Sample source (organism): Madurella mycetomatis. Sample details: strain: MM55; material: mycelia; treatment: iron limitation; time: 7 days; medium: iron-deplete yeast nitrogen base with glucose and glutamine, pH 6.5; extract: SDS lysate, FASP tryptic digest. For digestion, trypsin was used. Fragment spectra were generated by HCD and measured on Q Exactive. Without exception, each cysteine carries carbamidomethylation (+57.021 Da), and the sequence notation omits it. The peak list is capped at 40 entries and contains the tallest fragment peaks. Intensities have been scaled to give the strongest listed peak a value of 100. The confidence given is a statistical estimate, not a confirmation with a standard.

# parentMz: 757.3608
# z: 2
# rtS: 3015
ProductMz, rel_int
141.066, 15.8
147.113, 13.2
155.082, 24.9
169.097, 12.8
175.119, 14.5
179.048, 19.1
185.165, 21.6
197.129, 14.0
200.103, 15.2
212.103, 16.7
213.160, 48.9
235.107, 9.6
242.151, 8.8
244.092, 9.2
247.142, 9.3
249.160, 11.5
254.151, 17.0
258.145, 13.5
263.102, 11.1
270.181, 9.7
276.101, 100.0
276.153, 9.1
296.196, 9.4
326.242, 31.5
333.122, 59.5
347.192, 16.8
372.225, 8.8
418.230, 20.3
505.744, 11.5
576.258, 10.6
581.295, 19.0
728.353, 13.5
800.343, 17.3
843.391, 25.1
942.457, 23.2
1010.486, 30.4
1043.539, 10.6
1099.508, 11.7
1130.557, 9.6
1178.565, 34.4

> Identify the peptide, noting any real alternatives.
GTAQDVVDFYAAEK, probability 99%

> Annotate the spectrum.
b2-H2O (141.066), y1 (147.113), b3-H2O (212.103), y2-H2O (258.145), y2 (276.153), y3 (347.192), y4 (418.230), y5 (581.295), y6 (728.353), y7 (843.391), y8 (942.457)

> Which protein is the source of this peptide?
Enoyl-CoA hydratase 2 (MMYC01_205028, A0A175W2G0), residues 60 to 73.

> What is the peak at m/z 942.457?
Ion y8 is the peak at m/z 942.457: the last 8 residues (VDFYAAEK), charge 1+.

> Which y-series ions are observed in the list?
y1, y2, y3, y4, y5, y6, y7 and y8.

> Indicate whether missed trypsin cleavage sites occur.
None present.